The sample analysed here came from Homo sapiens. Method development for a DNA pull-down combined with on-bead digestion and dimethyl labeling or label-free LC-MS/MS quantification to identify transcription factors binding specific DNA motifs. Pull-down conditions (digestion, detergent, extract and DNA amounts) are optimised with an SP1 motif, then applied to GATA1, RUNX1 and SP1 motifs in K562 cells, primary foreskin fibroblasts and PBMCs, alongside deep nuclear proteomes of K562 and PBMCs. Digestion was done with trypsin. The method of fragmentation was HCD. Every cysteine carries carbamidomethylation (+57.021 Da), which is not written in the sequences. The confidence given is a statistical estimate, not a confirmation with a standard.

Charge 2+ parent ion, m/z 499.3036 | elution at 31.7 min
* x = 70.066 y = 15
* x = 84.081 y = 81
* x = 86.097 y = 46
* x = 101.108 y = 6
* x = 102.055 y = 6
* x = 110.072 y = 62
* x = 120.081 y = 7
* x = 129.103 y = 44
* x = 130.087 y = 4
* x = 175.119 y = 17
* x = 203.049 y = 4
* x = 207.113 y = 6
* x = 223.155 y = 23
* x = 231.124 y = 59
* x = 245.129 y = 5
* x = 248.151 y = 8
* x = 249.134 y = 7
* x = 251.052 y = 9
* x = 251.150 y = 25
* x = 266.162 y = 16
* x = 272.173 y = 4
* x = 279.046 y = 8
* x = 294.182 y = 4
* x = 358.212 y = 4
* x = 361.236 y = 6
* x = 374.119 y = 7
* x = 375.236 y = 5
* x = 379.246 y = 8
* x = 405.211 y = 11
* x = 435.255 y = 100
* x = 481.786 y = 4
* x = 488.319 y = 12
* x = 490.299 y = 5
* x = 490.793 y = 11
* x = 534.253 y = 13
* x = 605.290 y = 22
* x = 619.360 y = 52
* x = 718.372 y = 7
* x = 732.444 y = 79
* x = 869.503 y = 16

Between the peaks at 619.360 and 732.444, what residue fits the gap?
The residue matching the gap of 113.084 is leucine or isoleucine (L/I), residue mass 113.084.

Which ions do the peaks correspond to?
175.119 is y1, 375.236 is y3, 488.319 is y4, 619.360 is y5, 732.444 is y6, 869.503 is y7, 435.255 is y7^2+, 266.162 is b2, 379.246 is b3, 358.212 is y3-NH3, 248.151 is b2-H2O, 249.134 is b2-NH3, 361.236 is b3-H2O, 101.108 is a1, 490.299 is precursor-H2O^2+, 490.793 is precursor-NH3^2+, 223.155 is internal HL-CO, 251.150 is internal HL, 84.081 is immonium K-NH3, 86.097 is immonium L/I, 110.072 is immonium H

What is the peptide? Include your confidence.
KHLMLLSR, 0.99

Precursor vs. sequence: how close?
theoretical_mz=499.3024; error=+2.4 ppm.

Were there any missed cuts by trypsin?
1 missed, following K1.

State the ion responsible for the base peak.
m/z 435.255 represents y7^2+, namely the last 7 residues (HLMLLSR), charge 2+.

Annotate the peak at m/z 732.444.
The ion y6 accounts for m/z 732.444: the last 6 residues (LMLLSR), charge 1+.